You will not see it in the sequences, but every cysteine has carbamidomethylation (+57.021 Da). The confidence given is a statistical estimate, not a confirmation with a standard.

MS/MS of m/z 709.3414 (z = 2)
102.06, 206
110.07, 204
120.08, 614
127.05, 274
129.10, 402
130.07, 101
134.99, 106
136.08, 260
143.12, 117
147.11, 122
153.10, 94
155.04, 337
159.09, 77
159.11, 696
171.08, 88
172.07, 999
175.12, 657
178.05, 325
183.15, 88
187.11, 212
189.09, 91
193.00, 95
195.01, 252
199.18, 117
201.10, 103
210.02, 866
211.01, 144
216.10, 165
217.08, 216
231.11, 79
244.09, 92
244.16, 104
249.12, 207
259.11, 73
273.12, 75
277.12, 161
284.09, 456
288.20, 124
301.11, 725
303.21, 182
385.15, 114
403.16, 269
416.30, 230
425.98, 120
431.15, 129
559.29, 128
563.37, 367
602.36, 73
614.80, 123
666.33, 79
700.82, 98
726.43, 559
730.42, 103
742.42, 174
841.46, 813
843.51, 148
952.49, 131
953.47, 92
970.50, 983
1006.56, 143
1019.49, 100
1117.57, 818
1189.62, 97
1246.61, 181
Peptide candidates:
1. GNEFEDYFLKR (0.99)
Modified residues: none
Elemental formula: C65H92N16O20
Calculated monoisotopic mass: 1416.6674 Da
Bond coverage: 9 of 10
Precursor neutral mass: 1416.668 Da
Order taken from the database: G1-N2
What each peak is: 102.06 imm E | 120.08 imm F | 136.08 imm Y | 155.04 b2-NH3 | 172.07 b2 | 175.12 y1 | 216.10 int NE-CO | 244.09 int NE | 249.12 int EF-CO | 259.11 int EF-H2O | 273.12 a3 | 277.12 int EF | 284.09 b3-NH3 | 301.11 b3 | 303.21 y2 | 416.30 y3 | 431.15 b4-NH3 | 559.29 y8 2+ | 563.37 y4 | 614.80 y9-H2O 2+ | 700.82 parent-NH3 2+ | 726.43 y5 | 841.46 y6 | 952.49 y7-H2O | 953.47 y7-NH3 | 970.50 y7 | 1117.57 y8 | 1246.61 y9

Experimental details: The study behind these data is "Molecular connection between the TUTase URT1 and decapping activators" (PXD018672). The sample derives from Arabidopsis thaliana. The peptides result from digestion with trypsin.